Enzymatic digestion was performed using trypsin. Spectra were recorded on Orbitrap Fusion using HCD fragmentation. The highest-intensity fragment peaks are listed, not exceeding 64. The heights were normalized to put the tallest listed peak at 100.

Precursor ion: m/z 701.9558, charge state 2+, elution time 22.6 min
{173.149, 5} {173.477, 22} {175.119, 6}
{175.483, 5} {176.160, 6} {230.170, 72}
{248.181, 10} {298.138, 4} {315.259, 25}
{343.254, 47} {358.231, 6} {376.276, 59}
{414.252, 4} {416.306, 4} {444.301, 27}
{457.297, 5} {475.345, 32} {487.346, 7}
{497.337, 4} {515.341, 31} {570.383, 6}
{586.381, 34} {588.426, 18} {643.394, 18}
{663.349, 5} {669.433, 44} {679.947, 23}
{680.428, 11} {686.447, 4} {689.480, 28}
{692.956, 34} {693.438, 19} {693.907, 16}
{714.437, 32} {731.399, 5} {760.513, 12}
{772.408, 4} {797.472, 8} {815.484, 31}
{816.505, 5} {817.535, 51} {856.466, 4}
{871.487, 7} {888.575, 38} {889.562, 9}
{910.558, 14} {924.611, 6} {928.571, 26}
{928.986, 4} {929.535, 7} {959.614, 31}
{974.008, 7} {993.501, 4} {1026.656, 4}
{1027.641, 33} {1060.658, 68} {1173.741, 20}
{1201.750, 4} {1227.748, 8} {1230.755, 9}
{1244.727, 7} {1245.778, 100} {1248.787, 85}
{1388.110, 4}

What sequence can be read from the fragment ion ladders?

The precursor appears at m/z 701.9558 with charge 2+; its neutral mass is 1401.897 Da.

From the C-terminus, the y series, with water plus one proton (19.018) as its origin:
y1 376.276: +357.258 = K(+229.16)
y2 475.345: +99.069 = V
y3 588.426: +113.081 = L/I
y4 689.480: +101.054 = T
y5 760.513: +71.033 = A
y6 817.535: +57.022 = G
y7 888.575: +71.040 = A
y8 959.614: +71.039 = A
y9 1060.658: +101.044 = T
Delta (MH+ - last y): 342.25 = L/I with the terminal +229.16

In the b series, reading runs from the N-terminus and begins at a proton (1.007):
b1 343.254: +342.247 = L/I with the terminal +229.16
b2 444.301: +101.047 = T
b3 515.341: +71.040 = A
b4 586.381: +71.040 = A
b5 643.394: +57.013 = G
b6 714.437: +71.043 = A
b7 815.484: +101.047 = T
b8 928.571: +113.087 = L/I
b9 1027.641: +99.070 = V
Spacing between the final b ion and MH+ minus water: 357.25 = K(+229.16)

The matched sequence, [+229.1629]-LTAAGATIVK[+229.1629], has a theoretical mass of 1401.896 Da. Caveat: nothing in these steps tells L from I.

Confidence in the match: almost certain, 99%
Fragment ions:
m/z 230.170: cleaved tag
m/z 315.259: a1+
m/z 343.254: b1+
m/z 376.276: y1+
m/z 416.306: a2+
m/z 444.301: b2+
m/z 475.345: y2+
m/z 487.346: a3+
m/z 497.337: b3-H2O+
m/z 515.341: b3+
m/z 586.381: b4+
m/z 588.426: y3+
m/z 643.394: b5+
m/z 689.480: y4+
m/z 692.956: precursor-H2O++
m/z 693.438: precursor-NH3++
m/z 714.437: b6+
m/z 760.513: y5+
m/z 797.472: b7-H2O+
m/z 815.484: b7+
m/z 817.535: y6+
m/z 888.575: y7+
m/z 910.558: b8-H2O+
m/z 928.571: b8+
m/z 959.614: y8+
m/z 1027.641: b9+
m/z 1060.658: y9+